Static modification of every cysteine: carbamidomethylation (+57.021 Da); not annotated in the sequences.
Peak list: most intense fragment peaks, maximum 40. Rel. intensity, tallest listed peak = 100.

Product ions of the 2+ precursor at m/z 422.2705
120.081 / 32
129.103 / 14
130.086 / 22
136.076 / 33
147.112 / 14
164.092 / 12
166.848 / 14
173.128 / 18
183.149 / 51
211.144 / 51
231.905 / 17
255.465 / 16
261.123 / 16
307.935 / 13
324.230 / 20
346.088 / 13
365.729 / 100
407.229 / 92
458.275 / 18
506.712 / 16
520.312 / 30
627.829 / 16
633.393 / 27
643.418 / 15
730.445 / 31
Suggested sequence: IPLLPYK
Match confidence: 0.99
PTMs: none | Theoretical neutral mass: 842.5266 Da | Share of listed intensity explained: 71% | Cleavages seen: 5 of 6 | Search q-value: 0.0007 | Source protein: Glucose-6-phosphate 1-dehydrogenase (LOC112276726, A0A2K1IG21) | Protein positions: 477-483 | Order not shown by the fragments: P5-Y6
Ions assigned: 129.103 y1-H2O, 130.086 y1-NH3, 136.076 Imm-Y, 147.112 y1, 183.149 a2, 211.144 b2, 261.123 internal PY, 324.230 b3, 365.729 y6^2, 407.229 y3, 520.312 y4, 633.393 y5, 730.445 y6

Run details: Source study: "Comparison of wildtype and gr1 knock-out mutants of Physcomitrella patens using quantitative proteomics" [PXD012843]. The sample was obtained from Physcomitrium patens. Sample conditions: material: protonema; treatment: high light; time: 1 h; mixed genotypes: wild type background (plastid roGFP2 sensor line) and gr1 knockout. The enzyme used for digestion was trypsin. MS instrument: Q Exactive | fragmentation: HCD.